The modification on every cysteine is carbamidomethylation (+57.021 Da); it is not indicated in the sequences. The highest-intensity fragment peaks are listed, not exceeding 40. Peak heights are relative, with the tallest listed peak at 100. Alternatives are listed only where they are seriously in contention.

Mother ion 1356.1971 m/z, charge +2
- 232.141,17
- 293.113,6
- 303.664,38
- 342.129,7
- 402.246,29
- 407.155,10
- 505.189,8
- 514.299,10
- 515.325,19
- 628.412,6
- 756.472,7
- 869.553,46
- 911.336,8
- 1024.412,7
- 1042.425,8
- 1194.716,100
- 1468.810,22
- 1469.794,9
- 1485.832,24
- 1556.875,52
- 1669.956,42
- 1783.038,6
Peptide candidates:
#1 ETEYYDQILAQYPIDLQILGIGR	0.99
Mods: none; Molecular formula: C124H191N29O39; Mass error: -2.1 ppm; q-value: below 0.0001
Identified fragments: y2 = 232.141, y4 = 402.246, y5 = 515.325, y6 = 628.412, y7 = 756.472, y8 = 869.553, y11 = 1194.716, y13 = 1485.832, y14 = 1556.875, y15 = 1669.956, y16 = 1783.038, b8 = 1042.425, y13-NH3 = 1468.810, b3-H2O = 342.129, b4-H2O = 505.189, b7-H2O = 911.336, b8-H2O = 1024.412, internal EY = 293.113, internal YDQ = 407.155

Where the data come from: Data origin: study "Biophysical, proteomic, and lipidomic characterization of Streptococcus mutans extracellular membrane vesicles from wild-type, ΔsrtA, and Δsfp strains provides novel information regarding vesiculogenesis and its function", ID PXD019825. The specimen is from Streptococcus mutans serotype C. Sample conditions: material: cytoplasmic membrane; medium: Terleckyj defined medium; genotype: wild type. The proteins had been digested by trypsin. Instrument for these spectra: Q Exactive HF.